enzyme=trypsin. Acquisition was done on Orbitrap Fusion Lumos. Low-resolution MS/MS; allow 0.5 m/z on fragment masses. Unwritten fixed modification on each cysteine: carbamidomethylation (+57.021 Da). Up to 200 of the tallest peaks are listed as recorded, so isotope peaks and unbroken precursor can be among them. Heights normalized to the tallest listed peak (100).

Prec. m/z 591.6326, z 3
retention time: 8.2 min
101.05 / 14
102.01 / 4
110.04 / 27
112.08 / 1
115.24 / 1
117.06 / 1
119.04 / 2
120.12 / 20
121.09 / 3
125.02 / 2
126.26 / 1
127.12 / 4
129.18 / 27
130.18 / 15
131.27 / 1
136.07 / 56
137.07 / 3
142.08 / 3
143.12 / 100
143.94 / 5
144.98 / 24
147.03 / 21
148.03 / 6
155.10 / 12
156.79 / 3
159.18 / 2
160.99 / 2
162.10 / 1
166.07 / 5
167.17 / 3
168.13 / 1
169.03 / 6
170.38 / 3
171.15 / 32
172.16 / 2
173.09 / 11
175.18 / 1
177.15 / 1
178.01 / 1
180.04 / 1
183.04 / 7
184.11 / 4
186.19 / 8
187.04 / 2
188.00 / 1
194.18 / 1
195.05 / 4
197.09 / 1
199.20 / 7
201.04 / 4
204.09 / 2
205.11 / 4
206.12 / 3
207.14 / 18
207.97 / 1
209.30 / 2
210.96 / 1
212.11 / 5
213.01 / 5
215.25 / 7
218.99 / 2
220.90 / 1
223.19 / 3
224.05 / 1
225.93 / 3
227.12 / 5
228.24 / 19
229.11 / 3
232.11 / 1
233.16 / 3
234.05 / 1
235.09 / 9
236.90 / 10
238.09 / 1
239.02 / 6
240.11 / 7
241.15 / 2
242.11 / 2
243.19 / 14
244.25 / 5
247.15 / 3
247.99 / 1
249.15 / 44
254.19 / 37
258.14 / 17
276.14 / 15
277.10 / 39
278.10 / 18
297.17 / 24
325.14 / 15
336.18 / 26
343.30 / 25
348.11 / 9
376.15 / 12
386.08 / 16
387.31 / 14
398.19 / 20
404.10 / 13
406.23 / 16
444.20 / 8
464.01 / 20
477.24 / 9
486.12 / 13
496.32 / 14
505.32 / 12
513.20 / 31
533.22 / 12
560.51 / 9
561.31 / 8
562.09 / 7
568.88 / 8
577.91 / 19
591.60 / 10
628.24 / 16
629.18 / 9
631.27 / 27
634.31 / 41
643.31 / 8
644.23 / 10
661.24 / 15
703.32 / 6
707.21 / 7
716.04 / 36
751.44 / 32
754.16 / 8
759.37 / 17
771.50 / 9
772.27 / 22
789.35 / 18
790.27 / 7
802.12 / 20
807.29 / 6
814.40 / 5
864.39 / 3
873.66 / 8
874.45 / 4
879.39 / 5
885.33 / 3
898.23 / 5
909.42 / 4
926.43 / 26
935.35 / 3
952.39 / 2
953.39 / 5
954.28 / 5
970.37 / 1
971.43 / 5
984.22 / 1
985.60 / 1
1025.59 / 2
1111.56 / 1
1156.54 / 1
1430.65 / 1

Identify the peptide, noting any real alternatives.
GLTAYLEVHQQEQEK [confident, 99%]

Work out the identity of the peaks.
147.03 y1+, 276.14 y2+, 404.10 y3+, 533.22 y4+, 661.24 y5+, 789.35 y6+, 926.43 y7+, 464.01 y7++, 513.20 y8++, 577.91 y9++, 634.31 y10++, 716.04 y11++, 751.44 y12++, 802.12 y13++, 171.15 b2+, 343.30 b4+, 129.18 y1-H2O+, 643.31 y5-H2O+, 644.23 y5-NH3+, 772.27 y6-NH3+, 254.19 b3-H2O+, 325.14 b4-H2O+, 143.12 a2+, 110.04 H immonium, 136.07 Y immonium, 790.27 y6+ isotope

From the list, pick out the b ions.
b2 and b4.

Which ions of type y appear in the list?
y1, y2, y3, y4, y5, y6, y7, y8, y9, y10, y11, y12 and y13.

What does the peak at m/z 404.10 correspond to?
m/z 404.10 is assigned as y3+, that is, the last 3 residues (QEK), charge 1+.

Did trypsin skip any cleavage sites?
No missed sites.